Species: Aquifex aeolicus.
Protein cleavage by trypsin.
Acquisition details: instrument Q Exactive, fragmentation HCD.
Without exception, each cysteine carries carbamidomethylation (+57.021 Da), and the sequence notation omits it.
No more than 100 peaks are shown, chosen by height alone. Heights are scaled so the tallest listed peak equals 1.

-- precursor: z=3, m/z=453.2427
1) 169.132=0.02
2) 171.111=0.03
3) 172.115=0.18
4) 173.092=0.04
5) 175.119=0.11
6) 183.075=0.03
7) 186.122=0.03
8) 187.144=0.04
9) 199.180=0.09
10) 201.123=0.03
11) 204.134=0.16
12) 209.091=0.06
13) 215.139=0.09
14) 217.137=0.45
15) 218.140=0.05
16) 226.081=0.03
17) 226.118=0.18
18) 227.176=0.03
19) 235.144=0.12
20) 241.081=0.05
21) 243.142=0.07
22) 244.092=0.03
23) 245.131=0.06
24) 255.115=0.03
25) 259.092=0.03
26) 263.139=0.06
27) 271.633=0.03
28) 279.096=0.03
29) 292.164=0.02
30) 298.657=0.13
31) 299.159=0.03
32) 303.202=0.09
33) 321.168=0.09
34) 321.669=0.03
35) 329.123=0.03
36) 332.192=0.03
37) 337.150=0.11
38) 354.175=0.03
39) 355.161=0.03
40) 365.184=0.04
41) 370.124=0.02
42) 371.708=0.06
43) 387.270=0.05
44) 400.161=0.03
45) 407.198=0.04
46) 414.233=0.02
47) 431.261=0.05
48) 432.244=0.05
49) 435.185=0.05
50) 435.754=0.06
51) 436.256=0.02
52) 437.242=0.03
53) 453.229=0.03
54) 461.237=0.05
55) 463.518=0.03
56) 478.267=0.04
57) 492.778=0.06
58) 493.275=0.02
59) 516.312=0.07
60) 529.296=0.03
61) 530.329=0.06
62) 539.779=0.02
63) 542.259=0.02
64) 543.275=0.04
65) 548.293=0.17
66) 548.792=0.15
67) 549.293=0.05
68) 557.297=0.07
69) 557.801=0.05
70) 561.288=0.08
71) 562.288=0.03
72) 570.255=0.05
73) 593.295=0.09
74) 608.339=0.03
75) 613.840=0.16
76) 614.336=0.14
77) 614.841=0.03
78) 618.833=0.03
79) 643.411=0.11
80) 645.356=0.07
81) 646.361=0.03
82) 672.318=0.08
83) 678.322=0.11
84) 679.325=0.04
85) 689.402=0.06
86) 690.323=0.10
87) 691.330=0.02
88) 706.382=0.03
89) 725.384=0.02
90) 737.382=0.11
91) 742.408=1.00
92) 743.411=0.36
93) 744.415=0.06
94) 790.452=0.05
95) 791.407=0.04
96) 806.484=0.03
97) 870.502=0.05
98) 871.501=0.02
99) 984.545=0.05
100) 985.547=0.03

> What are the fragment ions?
y1 = 175.119, y3 = 387.270, y4 = 516.312, y5 = 645.356, y6 = 742.408, y6++ = 371.708, y7 = 870.502, y7++ = 435.754, y8 = 984.545, y8++ = 492.778, y9++ = 557.297, y10++ = 613.840, b2 = 245.131, y6-NH3 = 725.384, y9-H2O++ = 548.293, a2 = 217.137, a2 13C = 218.140, y7++ 13C = 436.256, y9-H2O++ 13C = 548.792, y9-H2O++ 13C2 = 549.293, y9++ 13C = 557.801, y5 13C = 646.361, y6 13C = 743.411, y6 13C2 = 744.415, y7 13C = 871.501, y8 13C = 985.547

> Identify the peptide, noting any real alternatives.
MLENKPEEVIR
Assignment confidence: secure
Not ruled out: n/a

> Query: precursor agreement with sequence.
The expected m/z is 453.2430, making the error -0.6 ppm.

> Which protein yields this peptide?
Large ribosomal subunit protein uL13 (rplM, O67722), residues 92 to 102.

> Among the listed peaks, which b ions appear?
b2.

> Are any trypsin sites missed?
Zero.